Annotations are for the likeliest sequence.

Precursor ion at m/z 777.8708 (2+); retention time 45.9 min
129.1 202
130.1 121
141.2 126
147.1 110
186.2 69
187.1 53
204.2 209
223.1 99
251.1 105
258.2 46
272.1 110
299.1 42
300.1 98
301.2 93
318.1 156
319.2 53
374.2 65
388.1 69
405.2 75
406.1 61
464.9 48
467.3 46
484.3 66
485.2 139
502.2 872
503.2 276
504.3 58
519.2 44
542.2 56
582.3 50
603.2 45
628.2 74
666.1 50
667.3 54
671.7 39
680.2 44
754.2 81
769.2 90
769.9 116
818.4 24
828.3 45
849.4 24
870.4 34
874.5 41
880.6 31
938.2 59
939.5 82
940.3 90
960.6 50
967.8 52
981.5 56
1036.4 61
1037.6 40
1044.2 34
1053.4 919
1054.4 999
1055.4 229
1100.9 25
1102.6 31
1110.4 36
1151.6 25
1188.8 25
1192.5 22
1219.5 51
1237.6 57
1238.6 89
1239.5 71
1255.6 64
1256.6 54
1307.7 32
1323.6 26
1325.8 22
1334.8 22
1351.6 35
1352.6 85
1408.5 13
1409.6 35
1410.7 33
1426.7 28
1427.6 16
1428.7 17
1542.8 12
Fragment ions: 129.1 y1-H2O | 147.1 y1 | 186.2 y2-H2O | 204.2 y2 | 272.1 a2 | 300.1 b2 | 318.1 y3 | 388.1 y4-NH3 | 405.2 y4 | 484.3 y5-H2O | 485.2 y5-NH3 | 502.2 y5 | 503.2 y5 iso1 | 542.2 y9++ | 769.2 prec-H2O++ | 1036.4 b8-NH3 | 1037.6 b8-NH3 iso1 | 1053.4 b8 | 1219.5 b10-H2O | 1238.6 y11-NH3 | 1239.5 y11-NH3 iso1 | 1255.6 y11 | 1256.6 y11 iso1 | 1323.6 a11 | 1351.6 b11 | 1408.5 b12
Leading candidate: LWGDRYFDPSNGK
Chance of being right: 0.99
Modifications: none
Chemical formula: C71H99N19O21
Monoisotopic mass: 1553.7263 Da
Backbone bonds with an ion: 7 of 12
Precursor neutral mass: 1553.727 Da
Residues whose order the peaks leave open: L1-W2, G3-D4, R5-D8

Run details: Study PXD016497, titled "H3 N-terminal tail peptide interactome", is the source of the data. Biological source: Xenopus laevis. Streptavidin beads carrying biotinylated H3.3 tail peptides incubated with interphase or mitotic egg extracts, washed, on-bead trypsin/LysC digestion, C18 StageTip desalting; RSLCnano nanoLC coupled to an Orbitrap Fusion Tribrid; Sequest HF search (Proteome Discoverer). Digest: trypsin. The method of fragmentation was HCD. Low-resolution MS/MS; allow 0.5 m/z on fragment masses.